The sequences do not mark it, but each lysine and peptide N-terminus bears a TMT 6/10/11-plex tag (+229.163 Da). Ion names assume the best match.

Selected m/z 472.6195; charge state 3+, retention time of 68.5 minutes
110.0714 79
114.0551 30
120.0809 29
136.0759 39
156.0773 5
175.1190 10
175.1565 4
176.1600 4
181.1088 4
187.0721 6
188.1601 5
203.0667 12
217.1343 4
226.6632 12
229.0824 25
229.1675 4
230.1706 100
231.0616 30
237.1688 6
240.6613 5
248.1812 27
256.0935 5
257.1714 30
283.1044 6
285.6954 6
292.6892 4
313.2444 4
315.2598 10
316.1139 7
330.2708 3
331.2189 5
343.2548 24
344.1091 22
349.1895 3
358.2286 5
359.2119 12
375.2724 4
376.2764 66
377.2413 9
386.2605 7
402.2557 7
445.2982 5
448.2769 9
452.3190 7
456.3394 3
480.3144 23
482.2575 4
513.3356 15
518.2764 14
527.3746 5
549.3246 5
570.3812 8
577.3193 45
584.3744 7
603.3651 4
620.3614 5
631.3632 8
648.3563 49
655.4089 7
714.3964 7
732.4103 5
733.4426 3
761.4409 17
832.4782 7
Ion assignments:
230.1706  whole tag
110.0714  immonium H
376.2764  y1
648.3563  b4
577.3193  b3
257.1714  y2^2+
120.0809  immonium F
761.4409  b5
513.3356  y2
377.2413  b1
448.2769  b2
584.3744  y3
832.4782  b6
655.4089  y4
549.3246  a3
620.3614  a4
292.6892  y3^2+
733.4426  a5
Matches: {"FAEALAAHK": "99%"}
Precursor mass error: +2.0 ppm | Matched intensity: 52% | Cleavages seen: 8 of 8 | Protein match: Protein disulfide-isomerase (P4HB, P07237) | Residues: 34-42 | Protein's organism: Homo sapiens | Order taken from the database: none

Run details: Origin (species): Homo sapiens. Experimental condition: strain: HUDEP2; material: cells; mixed conditions: wild type and HBB knockout. Protease: trypsin. Note that the data were acquired on LTQ Orbitrap with HCD fragmentation.